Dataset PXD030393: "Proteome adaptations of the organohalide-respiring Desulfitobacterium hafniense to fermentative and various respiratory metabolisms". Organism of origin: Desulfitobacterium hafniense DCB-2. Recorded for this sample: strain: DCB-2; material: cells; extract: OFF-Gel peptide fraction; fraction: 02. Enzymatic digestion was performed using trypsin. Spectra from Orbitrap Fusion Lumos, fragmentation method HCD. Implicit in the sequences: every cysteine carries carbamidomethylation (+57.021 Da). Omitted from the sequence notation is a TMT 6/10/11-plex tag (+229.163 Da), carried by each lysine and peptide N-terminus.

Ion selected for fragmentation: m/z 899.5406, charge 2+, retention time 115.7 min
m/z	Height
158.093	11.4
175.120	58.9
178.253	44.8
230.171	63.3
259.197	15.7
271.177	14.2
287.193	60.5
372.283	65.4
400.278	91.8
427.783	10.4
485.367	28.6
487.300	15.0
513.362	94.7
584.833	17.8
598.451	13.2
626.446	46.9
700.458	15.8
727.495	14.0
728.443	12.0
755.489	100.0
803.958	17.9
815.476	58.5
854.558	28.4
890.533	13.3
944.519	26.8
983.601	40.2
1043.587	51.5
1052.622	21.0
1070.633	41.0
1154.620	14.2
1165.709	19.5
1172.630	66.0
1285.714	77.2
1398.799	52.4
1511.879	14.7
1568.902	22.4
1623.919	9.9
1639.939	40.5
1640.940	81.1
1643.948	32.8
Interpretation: GLLLEVESLQGAAIR
Est. probability: 0.99
Close rivals: none
PTMs: only the fixed ones; Theoretical neutral mass: 1797.0563 Da; Share of listed intensity explained: 81%; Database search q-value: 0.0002; Protein: 2-dehydropantoate 2-reductase (Dhaf_0294, B8G0U3); Precursor neutral mass: 1797.067 Da; Order not fixed by the main ion series: L9-Q10, G11-I14
Identified fragments: 158.09 (y1-NH3); 175.12 (y1); 230.17 (cleaved tag); 259.20 (a1); 271.18 (y2-NH3); 287.19 (b1); 372.28 (a2); 400.28 (b2); 485.37 (a3); 487.30 (y5); 513.36 (b3); 598.45 (a4); 626.45 (b4); 727.50 (a5); 728.44 (y7); 755.49 (b5); 815.48 (y8); 854.56 (b6); 890.53 (prec-H2O++); 944.52 (y9); 983.60 (b7); 1043.59 (y10); 1052.62 (b8-H2O); 1070.63 (b8); 1154.62 (y11-H2O); 1165.71 (b9-H2O); 1172.63 (y11); 1285.71 (y12); 1398.80 (y13); 1511.88 (y14)